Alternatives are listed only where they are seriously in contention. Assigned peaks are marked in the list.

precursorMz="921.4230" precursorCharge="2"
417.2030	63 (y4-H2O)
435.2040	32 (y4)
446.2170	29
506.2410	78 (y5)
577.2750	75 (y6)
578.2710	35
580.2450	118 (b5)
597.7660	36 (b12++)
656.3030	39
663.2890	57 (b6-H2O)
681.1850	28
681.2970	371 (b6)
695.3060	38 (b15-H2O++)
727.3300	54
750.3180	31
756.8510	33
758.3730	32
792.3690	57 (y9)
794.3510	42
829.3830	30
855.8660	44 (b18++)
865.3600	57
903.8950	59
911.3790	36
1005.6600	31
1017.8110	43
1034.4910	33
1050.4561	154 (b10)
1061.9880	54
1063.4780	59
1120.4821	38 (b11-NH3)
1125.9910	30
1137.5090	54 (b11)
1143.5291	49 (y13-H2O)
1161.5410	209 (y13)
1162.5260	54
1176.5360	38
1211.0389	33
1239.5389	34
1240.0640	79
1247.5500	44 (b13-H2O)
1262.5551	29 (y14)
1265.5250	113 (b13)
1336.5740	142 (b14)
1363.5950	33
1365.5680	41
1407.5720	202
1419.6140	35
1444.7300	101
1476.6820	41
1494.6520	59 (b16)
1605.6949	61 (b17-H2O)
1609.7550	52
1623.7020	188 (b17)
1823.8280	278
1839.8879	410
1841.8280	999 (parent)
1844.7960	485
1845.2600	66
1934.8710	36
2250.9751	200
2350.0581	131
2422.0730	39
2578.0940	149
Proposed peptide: CQGKYTPSGQSGAAASESL (0.99)
Mods: none
Calculated mass: 1840.8261 Da
Share of listed intensity explained: 49%
Bond coverage: 11 of 18
Source protein: Fructose-bisphosphate aldolase A (Aldoa, P05064)

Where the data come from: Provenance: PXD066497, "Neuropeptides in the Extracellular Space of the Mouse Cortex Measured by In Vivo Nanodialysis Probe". Material from Mus musculus was analysed. Neuropeptides in the extracellular space of mouse primary somatosensory cortex were sampled in vivo with a membrane-free silicon nanodialysis probe and analysed by LC-MS (DDA-PASEF discovery, PRM-PASEF targeted). Somatosensory cortex tissue extracts were analysed by DDA to build a spectral library and to compare peptides with local mRNA expression. The experiment did not involve protease digestion of the sample. Data acquired on timsTOF Pro.